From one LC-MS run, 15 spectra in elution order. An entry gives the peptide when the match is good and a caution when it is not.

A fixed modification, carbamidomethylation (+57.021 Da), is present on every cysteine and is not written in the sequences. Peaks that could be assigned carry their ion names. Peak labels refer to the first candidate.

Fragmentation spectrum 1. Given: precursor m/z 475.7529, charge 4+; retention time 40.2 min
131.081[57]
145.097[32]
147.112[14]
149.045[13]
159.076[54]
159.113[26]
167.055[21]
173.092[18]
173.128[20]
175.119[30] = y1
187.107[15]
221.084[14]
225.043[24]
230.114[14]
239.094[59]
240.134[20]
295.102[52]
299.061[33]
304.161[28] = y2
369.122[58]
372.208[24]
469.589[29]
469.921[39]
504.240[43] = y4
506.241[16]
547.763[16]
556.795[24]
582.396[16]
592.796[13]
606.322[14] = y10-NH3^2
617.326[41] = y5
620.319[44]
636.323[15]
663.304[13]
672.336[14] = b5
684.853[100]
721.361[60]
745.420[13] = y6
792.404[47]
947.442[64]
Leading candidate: RKEEEVQQQKLAEER
Conf.: highly likely
Chemical formula: C78H134N26O29; Mass error: +0.8 ppm; Share of listed intensity explained: 15%; Order not shown by the fragments: R1-E5, V6-Q9, A12-E13

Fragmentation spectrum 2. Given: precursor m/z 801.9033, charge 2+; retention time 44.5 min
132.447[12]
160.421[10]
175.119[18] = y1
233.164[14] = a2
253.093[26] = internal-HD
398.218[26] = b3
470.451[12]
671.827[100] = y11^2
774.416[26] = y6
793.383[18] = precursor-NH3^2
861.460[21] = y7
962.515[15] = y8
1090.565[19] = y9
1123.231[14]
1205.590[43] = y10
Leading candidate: FIHDQTSPNPKYR
Conf.: almost certain
Chemical formula: C72H107N21O21; Mass error: -1.9 ppm; Share of listed intensity explained: 87%; Protein match: Tricarboxylate transport protein, mitochondrial (SLC25A1, P53007); Species: Homo sapiens; Order not shown by the fragments: F1-I2, P8-Y12

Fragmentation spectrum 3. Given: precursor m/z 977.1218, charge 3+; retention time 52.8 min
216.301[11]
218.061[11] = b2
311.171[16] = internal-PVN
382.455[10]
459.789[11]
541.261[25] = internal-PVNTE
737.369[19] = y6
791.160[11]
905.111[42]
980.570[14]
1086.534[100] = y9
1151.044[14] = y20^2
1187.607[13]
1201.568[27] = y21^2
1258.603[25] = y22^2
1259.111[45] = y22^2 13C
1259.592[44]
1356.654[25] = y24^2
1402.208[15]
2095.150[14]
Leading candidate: GCPVNTEPSGPTCEKKTYSVPAHQER
Conf.: about even

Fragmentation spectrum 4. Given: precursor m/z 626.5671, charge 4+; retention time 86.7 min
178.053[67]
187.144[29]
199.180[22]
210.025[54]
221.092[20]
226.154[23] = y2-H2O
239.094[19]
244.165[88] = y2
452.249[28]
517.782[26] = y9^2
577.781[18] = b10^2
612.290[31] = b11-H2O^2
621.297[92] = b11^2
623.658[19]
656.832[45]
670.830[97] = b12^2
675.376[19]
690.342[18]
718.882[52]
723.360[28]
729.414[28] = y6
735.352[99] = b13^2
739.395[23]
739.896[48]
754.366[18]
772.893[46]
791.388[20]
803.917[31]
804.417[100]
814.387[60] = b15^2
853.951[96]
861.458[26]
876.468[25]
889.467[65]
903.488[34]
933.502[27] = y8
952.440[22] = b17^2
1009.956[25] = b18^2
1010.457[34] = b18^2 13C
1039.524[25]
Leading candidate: DLRRDEQPSGSVETGFEDKIPK
Conf.: highly likely
Chemical formula: C106H171N31O39; Mass error: +1.7 ppm; Share of listed intensity explained: 41%; Protein match: Poly(A) RNA polymerase, mitochondrial (MTPAP, Q9NVV4); Species: Homo sapiens; Order not shown by the fragments: D1-G10, K19-I20, P21-K22

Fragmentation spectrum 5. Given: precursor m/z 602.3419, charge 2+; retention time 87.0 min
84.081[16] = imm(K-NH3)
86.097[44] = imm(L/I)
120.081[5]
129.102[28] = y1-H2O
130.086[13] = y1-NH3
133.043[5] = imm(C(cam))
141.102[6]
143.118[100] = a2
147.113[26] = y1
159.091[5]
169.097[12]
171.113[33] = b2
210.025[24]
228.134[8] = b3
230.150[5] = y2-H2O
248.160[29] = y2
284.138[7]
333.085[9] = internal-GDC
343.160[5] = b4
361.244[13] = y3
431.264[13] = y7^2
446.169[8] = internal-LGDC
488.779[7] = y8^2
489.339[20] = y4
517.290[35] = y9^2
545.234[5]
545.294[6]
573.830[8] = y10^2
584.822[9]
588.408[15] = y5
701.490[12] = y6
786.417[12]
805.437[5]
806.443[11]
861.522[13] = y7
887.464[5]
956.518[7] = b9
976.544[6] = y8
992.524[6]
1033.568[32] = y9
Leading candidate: GLGDCLVKITK
Conf.: almost certain
Chemical formula: C52H94N14O16S; Mass error: -0.0 ppm; Share of listed intensity explained: 81%; Protein match: ADP/ATP translocase 3 (SLC25A6, P12236); Species: Homo sapiens; Order not shown by the fragments: none

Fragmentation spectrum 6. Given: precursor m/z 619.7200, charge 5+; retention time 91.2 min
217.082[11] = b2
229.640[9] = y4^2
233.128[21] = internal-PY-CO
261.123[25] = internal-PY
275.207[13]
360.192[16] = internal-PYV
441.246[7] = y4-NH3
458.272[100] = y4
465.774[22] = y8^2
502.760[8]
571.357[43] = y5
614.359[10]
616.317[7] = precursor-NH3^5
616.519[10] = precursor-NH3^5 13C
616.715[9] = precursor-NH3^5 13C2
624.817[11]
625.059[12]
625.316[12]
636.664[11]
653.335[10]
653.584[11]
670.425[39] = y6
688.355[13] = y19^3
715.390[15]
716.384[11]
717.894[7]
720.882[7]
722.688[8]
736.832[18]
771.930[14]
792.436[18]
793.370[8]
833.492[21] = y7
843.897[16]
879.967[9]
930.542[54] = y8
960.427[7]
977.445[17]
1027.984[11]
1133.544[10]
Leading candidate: DTNSKKMNLGVGAYRDDNGKPYVLPSVR
Conf.: highly likely
Chemical formula: C133H216N40O43S; Mass error: -1.0 ppm; Share of listed intensity explained: 60%; Order not shown by the fragments: D1-T2, N3-L9, G10-K20, P25-R28

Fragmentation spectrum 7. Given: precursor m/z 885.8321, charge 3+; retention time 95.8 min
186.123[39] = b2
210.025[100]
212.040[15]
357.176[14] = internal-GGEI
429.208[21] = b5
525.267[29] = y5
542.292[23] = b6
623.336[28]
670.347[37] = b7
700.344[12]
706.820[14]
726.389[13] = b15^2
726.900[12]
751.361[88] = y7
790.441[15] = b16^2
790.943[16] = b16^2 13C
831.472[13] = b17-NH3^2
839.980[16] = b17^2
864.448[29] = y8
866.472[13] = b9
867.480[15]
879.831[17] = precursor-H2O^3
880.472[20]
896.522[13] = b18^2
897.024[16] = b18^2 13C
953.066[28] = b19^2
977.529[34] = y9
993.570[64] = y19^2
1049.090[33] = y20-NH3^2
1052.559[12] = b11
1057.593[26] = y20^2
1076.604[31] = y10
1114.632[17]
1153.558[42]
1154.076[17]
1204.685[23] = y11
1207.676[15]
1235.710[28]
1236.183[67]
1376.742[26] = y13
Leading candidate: GKGGEIQPVSVKVGDKVLLPEYGGTK
Conf.: almost certain
Chemical formula: C119H199N31O37; Mass error: +3.8 ppm; Share of listed intensity explained: 63%; Protein match: 10 kDa heat shock protein, mitochondrial (HSPE1, P61604); Species: Homo sapiens; Order not shown by the fragments: G1-K2, G3-E5, P8-V9, S10-V11, K12-V13, G14-D15, P20-E21, Y22-K26

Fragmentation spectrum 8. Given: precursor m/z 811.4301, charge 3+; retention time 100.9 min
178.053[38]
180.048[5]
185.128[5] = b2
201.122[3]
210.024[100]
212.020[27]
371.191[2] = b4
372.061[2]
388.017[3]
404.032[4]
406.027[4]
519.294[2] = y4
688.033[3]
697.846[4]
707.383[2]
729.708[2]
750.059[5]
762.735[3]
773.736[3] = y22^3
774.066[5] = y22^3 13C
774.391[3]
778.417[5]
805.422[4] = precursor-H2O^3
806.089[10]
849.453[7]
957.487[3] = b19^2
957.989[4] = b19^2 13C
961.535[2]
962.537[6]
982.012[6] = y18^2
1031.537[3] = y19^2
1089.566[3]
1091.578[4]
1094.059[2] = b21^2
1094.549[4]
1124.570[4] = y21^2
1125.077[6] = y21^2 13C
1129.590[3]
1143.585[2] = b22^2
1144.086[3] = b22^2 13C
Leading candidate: LAADVGKAGAEREFRGLGDCLVK
Conf.: highly likely
Chemical formula: C104H174N32O33S; Mass error: +1.8 ppm; Share of listed intensity explained: 18%; Protein match: ADP/ATP translocase 2 (SLC25A5, P05141); Species: Homo sapiens; Order not shown by the fragments: A3-D4, G6-D19, C20-L21

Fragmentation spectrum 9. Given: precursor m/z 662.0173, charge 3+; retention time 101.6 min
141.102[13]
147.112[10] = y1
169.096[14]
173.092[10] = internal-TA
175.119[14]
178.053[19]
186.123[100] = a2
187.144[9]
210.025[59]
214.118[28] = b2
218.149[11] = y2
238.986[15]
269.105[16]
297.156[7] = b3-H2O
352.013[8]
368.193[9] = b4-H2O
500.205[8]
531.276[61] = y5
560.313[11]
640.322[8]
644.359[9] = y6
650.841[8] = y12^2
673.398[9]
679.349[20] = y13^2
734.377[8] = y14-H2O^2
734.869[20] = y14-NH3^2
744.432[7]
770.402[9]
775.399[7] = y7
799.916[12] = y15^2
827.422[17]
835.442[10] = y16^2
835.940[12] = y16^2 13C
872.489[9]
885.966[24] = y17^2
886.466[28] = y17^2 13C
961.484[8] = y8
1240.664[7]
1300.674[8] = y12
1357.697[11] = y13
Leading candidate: NVTAIQGPGGKWMIPSEAK
Conf.: almost certain
Chemical formula: C88H142N24O26S; Mass error: +2.7 ppm; Share of listed intensity explained: 62%; Protein match: Isocitrate dehydrogenase [NAD] subunit alpha, mitochondrial (IDH3A, P50213); Species: Homo sapiens; Order not shown by the fragments: N1-V2, I5-Q6, P8-K11, P15-E17

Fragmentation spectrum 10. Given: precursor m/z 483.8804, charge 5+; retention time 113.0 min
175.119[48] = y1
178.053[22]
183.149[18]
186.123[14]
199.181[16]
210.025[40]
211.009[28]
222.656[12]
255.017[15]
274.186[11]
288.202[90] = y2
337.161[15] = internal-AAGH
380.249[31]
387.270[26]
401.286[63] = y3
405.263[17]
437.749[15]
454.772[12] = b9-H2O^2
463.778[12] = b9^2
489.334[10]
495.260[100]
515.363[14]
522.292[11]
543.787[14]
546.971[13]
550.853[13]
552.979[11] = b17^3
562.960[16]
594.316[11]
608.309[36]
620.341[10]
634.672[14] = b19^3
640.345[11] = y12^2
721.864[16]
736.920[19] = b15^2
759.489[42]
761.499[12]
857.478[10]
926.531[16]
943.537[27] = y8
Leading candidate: MGLKGPLKTPIAAGHPSMNLLLR
Conf.: highly likely
Chemical formula: C108H187N31O27S2; Mass error: +0.1 ppm; Share of listed intensity explained: 34%; Order not shown by the fragments: M1-T9, P10-I11, A12-H15, P16-S17, M18-N19

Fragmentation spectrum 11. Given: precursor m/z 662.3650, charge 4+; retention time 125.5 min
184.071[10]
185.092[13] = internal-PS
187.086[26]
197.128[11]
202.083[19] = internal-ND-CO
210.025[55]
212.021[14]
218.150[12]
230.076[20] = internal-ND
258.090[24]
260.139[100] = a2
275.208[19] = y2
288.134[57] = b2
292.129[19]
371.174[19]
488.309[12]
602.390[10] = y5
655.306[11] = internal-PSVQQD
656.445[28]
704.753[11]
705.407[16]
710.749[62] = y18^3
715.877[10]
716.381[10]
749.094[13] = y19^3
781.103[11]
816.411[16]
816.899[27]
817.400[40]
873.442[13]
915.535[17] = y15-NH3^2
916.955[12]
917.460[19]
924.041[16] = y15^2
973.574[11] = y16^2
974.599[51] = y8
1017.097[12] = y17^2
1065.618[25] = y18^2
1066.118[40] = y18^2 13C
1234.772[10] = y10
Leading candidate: TWNDPSVQQDIKFLPFKVVEKK
Conf.: highly likely
Chemical formula: C124H192N30O34; Mass error: +3.5 ppm; Share of listed intensity explained: 55%; Order not shown by the fragments: T1-W2, Q8-K12, F13-L14, P15-K17, V18-E20

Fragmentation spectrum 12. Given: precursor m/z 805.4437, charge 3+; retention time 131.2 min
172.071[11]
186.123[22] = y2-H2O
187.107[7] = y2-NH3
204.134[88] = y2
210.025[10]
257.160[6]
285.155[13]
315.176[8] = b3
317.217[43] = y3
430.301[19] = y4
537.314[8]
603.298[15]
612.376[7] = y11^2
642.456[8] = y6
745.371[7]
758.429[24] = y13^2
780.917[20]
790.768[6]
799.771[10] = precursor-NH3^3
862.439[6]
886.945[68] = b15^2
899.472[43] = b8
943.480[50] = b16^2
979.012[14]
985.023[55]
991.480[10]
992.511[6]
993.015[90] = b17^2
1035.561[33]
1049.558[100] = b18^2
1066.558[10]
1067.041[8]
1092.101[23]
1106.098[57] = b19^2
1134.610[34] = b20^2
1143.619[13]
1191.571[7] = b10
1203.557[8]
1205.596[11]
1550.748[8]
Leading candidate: TGRWLAVDYENVRPDIVLLGK
Conf.: highly likely
Chemical formula: C110H176N30O31; Mass error: -1.0 ppm; Share of listed intensity explained: 69%; Protein match: Ornithine aminotransferase, mitochondrial (OAT, P04181); Species: Homo sapiens; Order not shown by the fragments: T1-R3, W4-D8, Y9-E10, N11-D15
Looks chimeric with: RYLGDASVEPDPLQMPTFPPDYGFPERK, 4+, precursor 806.39. Ions: 862.439 b8, 991.480 b9, 1203.557 b11, 1205.596 y10

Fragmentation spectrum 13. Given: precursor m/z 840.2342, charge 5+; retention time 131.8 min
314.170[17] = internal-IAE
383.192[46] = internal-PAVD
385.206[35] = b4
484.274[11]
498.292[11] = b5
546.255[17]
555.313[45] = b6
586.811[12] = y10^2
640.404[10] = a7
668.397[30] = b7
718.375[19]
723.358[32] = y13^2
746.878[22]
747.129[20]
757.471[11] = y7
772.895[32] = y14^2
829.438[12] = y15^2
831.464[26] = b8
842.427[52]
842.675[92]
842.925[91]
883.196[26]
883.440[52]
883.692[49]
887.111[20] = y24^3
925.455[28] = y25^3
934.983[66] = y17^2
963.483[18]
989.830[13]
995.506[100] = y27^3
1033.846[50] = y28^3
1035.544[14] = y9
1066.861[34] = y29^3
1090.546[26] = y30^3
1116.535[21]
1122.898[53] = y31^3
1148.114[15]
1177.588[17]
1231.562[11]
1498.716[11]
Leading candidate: AIAELGIYPAVDPLDSTSRIMDPNIVGSEHYDVARGVQK
Conf.: highly likely
Chemical formula: C184H294N50O60S; Mass error: +3.2 ppm; Share of listed intensity explained: 56%; Protein match: ATP synthase F(1) complex subunit beta, mitochondrial (ATP5F1B, P06576); Species: Homo sapiens; Order not shown by the fragments: A1-E4, P13-L14, S16-D22, P23-N24, G27-E29, Y31-D32, V33-K39

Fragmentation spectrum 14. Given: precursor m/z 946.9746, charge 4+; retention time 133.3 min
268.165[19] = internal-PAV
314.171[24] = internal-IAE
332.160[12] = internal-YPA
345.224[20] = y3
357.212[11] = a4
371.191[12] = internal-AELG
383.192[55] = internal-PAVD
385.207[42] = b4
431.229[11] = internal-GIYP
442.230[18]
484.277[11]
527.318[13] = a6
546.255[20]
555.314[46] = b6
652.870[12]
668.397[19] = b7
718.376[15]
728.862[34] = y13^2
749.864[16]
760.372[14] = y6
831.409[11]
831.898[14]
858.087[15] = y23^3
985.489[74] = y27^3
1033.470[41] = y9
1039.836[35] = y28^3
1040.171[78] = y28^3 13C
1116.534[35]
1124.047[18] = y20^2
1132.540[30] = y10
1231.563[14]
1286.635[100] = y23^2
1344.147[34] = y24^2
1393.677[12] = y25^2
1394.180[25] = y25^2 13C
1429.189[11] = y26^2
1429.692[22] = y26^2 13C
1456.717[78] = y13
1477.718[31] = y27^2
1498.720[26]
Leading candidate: AIAELGIYPAVDPLDSTSRIMDPNIVGSEHYDVAR
Conf.: highly likely
Chemical formula: C166H262N44O55S; Mass error: -2.2 ppm; Share of listed intensity explained: 83%; Protein match: ATP synthase F(1) complex subunit beta, mitochondrial (ATP5F1B, P06576); Species: Homo sapiens; Order not shown by the fragments: A1-E4, L5-G6, P13-D15, S16-D22, P23-I25, G27-E29, H30-D32, V33-R35

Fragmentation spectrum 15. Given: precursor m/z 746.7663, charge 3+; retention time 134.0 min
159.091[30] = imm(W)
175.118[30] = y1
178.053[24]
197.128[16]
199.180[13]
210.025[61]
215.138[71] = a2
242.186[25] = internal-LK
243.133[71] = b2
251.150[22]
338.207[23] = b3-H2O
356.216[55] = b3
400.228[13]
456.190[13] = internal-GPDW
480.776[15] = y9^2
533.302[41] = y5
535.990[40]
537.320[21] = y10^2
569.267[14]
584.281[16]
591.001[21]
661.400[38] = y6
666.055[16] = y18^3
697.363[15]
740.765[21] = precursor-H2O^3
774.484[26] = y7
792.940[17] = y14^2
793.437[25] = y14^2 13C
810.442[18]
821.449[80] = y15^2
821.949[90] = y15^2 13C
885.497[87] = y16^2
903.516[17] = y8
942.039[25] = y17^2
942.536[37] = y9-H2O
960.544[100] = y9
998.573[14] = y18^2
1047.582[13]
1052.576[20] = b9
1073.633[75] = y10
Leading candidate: EILLKGPDWILGEIKTSGLR
Conf.: almost certain
Chemical formula: C103H172N26O29; Mass error: -0.6 ppm; Share of listed intensity explained: 79%; Protein match: NADH dehydrogenase [ubiquinone] flavoprotein 1, mitochondrial (NDUFV1, P49821); Species: Homo sapiens; Order not shown by the fragments: E1-I2, P7-W9, T16-L19

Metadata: Species listed for the study: Homo sapiens and Mus musculus. Proteolytic enzyme: trypsin. These spectra were measured on Q Exactive.